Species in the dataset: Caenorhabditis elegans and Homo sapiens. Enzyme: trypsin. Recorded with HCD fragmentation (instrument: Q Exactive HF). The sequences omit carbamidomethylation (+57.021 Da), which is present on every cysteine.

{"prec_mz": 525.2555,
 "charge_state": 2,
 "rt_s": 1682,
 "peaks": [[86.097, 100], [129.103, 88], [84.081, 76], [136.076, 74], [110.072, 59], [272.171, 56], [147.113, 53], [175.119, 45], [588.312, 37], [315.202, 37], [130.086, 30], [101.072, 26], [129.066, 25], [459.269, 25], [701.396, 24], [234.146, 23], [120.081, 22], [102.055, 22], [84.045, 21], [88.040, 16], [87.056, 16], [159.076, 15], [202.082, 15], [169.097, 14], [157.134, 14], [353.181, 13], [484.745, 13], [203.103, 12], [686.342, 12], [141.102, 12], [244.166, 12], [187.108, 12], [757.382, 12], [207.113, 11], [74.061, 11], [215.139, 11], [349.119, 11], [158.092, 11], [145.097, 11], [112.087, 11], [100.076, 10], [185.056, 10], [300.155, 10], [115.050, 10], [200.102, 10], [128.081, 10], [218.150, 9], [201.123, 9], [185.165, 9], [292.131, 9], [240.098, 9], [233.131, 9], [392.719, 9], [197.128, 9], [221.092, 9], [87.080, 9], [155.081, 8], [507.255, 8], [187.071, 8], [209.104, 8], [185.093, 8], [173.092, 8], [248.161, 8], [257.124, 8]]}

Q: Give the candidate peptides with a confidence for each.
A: SNM[+15.9949]IEGVQR (near certain, 99%)

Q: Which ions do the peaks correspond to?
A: {"86.10": "immonium L/I", "175.12": "y1", "588.31": "y5", "101.07": "immonium Q", "459.27": "y4", "701.40": "y6", "102.06": "immonium E", "84.05": "immonium E-H2O", "87.06": "immonium N", "202.08": "b2", "349.12": "b3", "158.09": "y1-NH3", "112.09": "immonium R-NH3", "185.06": "b2-NH3", "300.16": "internal-IEG"}

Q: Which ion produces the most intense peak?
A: Peak at m/z 86.097, assigned immonium L/I: the immonium ion of leucine or isoleucine.

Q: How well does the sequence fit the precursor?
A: The expected m/z is 525.2558, making the error -0.7 ppm.

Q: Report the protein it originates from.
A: RRM domain-containing protein (nono-1, B3GWA1, Caenorhabditis elegans), residues 508 to 516.